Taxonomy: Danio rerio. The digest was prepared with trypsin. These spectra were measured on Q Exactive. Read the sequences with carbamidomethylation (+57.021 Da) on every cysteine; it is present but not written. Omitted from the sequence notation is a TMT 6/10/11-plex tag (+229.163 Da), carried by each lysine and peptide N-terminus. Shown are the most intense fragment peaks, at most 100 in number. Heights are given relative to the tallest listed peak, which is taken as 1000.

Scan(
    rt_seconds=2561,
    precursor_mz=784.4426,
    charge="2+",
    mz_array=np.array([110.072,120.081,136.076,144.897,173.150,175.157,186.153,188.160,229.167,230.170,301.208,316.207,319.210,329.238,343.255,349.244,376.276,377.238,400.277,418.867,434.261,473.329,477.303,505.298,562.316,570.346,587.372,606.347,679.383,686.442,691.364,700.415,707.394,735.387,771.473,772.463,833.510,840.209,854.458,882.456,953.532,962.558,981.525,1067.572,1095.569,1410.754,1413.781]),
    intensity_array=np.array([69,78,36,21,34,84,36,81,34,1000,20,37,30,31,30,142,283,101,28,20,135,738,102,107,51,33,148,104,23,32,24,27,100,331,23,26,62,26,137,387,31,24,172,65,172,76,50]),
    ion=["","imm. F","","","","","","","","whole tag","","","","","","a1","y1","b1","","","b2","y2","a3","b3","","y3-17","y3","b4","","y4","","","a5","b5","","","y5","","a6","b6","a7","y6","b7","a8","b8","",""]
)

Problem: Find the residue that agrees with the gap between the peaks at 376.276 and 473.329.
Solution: The gap amounts to 97.053; the matching residue is proline (P) at residue mass 97.053.

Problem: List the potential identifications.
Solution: {"FGATEFVNPK": 0.99}

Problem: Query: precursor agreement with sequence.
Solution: The computed m/z is 784.4479; the error is therefore -6.7 ppm.

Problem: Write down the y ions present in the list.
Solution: y1, y2, y3, y4, y5 and y6.